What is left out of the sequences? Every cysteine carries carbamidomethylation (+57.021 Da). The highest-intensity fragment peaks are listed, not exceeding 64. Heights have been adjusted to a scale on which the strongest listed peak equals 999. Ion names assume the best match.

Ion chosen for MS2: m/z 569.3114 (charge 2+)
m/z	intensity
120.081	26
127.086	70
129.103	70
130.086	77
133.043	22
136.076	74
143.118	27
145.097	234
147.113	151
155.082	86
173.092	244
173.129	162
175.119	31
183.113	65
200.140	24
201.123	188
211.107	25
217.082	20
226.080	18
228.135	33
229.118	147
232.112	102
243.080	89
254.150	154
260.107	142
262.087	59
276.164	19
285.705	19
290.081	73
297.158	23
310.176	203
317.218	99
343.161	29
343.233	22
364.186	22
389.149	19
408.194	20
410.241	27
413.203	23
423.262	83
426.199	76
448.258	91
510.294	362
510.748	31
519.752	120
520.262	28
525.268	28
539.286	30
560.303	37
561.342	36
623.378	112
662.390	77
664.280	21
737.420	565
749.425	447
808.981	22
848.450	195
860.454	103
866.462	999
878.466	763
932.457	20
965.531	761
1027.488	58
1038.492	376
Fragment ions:
y1 +K: 147.11
y2 +Y: 310.18
y3 +L: 423.26
y4 +S: 510.29
y5 +I: 623.38
y6 +N: 737.42
y7 +E: 866.46
y8 +V: 965.53
b2 +AT: 173.09
y1-H2O: 129.10
y1-NH3: 130.09
y7-H2O: 848.45
b2-H2O: 155.08
b3-H2O: 254.15
a2: 145.10
precursor-H2O++: 560.30
int. TV-CO: 173.13
int. TV-H2O: 183.11
int. NI-CO: 200.14
int. TV: 201.12
int. VE-H2O: 211.11
int. NI: 228.14
int. VE: 229.12
int. VEN: 343.16
int. SLY: 364.19
immonium Y: 136.08
Top candidate: ATVENISLYK
Reliability: firm
Modifications: none
Formula: C51H84N12O17
Calculated monoisotopic mass: 1136.6077 Da
Error: +0.4 ppm
Bond coverage: 8 of 9
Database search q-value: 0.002

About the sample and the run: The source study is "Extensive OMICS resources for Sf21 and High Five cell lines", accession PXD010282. Organisms in this study: Spodoptera frugiperda and Trichoplusia ni. Experimental condition: strain: High Five; material: cells; extract: tryptic peptides, high pH reversed-phase prefractionated; method: MaxQuant Andromeda peak list, HCD FTMS. The protein sample was treated with trypsin for digestion. Processing: isotope clusters collapsed and converted to charge 1; other peaks left as measured.